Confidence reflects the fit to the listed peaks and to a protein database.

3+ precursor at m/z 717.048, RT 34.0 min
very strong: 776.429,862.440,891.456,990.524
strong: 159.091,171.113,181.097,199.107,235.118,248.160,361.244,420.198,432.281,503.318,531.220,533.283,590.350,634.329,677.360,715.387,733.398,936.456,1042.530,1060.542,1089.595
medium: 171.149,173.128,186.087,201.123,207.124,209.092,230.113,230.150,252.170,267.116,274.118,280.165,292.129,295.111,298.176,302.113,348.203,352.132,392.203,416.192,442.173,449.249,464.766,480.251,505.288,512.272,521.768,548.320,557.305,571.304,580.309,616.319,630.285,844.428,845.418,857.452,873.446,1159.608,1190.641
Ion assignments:
- 248.16: y2 +TK
- 361.24: y3 +L
- 432.28: y4 +A
- 503.32: y5 +A
- 590.35: y6 +S
- 776.43: y7 +W
- 891.46: y8 +D
- 990.52: y9 +V
- 1089.60: y10 +V
- 1190.64: y11 +T
- 186.09: b2 +AN
- 420.20: b4 +PH
- 533.28: b5 +I
- 634.33: b6 +T
- 733.40: b7 +V
- 862.44: b8 +E
- 480.25: b9^2+ +P
- 1060.54: b10 +T
- 1159.61: b11 +V
- 580.31: b11^2+
- 230.15: y2-H2O
- 873.45: y8-H2O
- 616.32: b6-H2O
- 715.39: b7-H2O
- 844.43: b8-H2O
- 845.42: b8-NH3
- 1042.53: b10-H2O
- 521.77: b10-H2O^2+
- 571.30: b11-H2O^2+
- 392.20: a4
- 505.29: a5
- 171.11: PT-CO internal
- 173.13: TV-CO internal
- 181.10: PT-H2O internal
- 199.11: PT internal
- 201.12: TV internal
- 207.12: PH-CO internal
- 230.11: SAA internal
- 235.12: PH internal
- 274.12: WS internal
- 280.17: PTV-H2O internal
- 298.18: PTV internal
- 302.11: DW internal
- 348.20: PHI internal
- 416.19: WSAA internal
- 449.25: PHIT internal
- 512.27: PTVVD internal
- 548.32: PHITV internal
- 677.36: PHITVE internal
- 159.09: Imm-W
Best hit: ANPHITVEPTVVDWSAALTK
How sure: near certain
Molecular formula: C97H153N25O30
Share of listed intensity explained: 89%
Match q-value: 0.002
From protein: Extracellular solute-binding protein family 1 (Cthe_1020, A3DE73)
Protein positions: 77-96
Taxon: Acetivibrio thermocellus

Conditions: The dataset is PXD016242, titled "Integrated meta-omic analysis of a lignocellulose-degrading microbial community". Conditions of this sample: organism: SEM1b microbial consortium (Ruminiclostridium thermocellum, Coprothermobacter proteolyticus, Methanothermobacter thermautotrophicus and others); material: cells from culture; medium: spruce cellulose medium; time: 13 h. Digestion was done with trypsin. Fragmentation by HCD; spectra measured on Q Exactive.